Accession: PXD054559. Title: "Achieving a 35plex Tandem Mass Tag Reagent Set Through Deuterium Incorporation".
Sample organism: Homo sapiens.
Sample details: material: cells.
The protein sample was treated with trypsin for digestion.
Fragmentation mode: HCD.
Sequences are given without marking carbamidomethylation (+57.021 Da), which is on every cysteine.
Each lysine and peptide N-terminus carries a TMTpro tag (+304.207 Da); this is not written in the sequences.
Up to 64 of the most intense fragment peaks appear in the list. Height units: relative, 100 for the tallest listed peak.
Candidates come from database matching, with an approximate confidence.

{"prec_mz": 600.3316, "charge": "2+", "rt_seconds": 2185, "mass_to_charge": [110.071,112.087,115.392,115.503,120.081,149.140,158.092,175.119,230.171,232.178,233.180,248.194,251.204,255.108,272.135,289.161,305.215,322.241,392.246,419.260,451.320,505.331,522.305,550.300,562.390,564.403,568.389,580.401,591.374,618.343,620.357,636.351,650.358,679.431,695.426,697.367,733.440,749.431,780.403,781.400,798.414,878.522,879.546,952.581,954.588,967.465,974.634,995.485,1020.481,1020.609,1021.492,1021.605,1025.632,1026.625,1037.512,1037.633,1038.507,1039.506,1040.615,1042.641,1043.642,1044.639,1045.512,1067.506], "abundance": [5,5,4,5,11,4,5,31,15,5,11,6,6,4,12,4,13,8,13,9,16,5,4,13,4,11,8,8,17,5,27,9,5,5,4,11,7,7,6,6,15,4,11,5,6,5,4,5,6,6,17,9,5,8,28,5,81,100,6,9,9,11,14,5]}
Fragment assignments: 175.119 (y1); 289.161 (y2); 650.358 (y5); 781.400 (y6); 419.260 (b1); 550.300 (b2); 697.367 (b3); 798.414 (b4); 158.092 (y1-NH3); 272.135 (y2-NH3); 780.403 (b4-H2O); 522.305 (a2); 112.087 (immonium R-NH3); 120.081 (immonium F); 305.215 (intact tag)
What it could be:
1. NMFTINR	0.99
PTMs: only the fixed ones | Molecular formula: C46[13C]7H87N13[15N]2O14S | Theoretical neutral mass: 1198.6453 Da | Precursor error: +2.8 ppm | Intensity explained: 21% | Bonds covered: 6 of 6 | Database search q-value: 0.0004 | Source protein: Cadherin-1 (CDH1, P12830) | Position in protein: 315-321 | Organism: Homo sapiens | Observed mass: 1198.649 Da